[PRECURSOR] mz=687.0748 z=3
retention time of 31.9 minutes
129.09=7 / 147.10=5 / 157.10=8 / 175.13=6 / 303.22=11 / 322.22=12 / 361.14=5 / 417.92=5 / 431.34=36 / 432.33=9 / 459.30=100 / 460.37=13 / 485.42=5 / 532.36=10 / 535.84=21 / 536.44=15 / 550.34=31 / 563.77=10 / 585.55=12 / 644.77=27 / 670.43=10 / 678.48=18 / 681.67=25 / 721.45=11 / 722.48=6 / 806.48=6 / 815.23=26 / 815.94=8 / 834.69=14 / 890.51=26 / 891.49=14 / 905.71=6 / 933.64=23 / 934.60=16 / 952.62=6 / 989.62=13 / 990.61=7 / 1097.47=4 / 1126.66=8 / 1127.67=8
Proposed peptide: RPLILQLVHVSQEDKRK
Probability correct: 99%
Runners-up: nothing close
PTMs: none | Calculated mass: 2058.2062 Da | Error: -1.8 ppm | Share of listed intensity explained: 64% | Cleavages seen: 8 of 16 | Source protein: Dynamin-1-like protein (DNM1L, O00429) | Protein positions: 61-77 | Species: Homo sapiens
Fragment assignments:
  147.10 y1
  303.22 y2
  431.34 y3
  890.51 y7
  989.62 y8
  1126.66 y9
  563.77 y9 2+
  721.45 b6
  361.14 b6 2+
  834.69 b7
  417.92 b7 2+
  933.64 b8
  535.84 b9 2+
  585.55 b10 2+
  815.23 b14 2+
  459.30 b8-NH3 2+
  905.71 a8
  432.33 y3 iso1
  722.48 b6 iso1
  891.49 y7 iso1
  934.60 b8 iso1
  990.61 y8 iso1

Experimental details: Sampled organism(s): Homo sapiens. Experimental condition: strain: HEK; material: cell lysate; extract: GFP-Trap immunoprecipitation, on-bead trypsin/LysC digest; time: 2 days after transfection. Digested with trypsin. Instrument and fragmentation method: Orbitrap Fusion, HCD. Fragment tolerance: 0.5 m/z.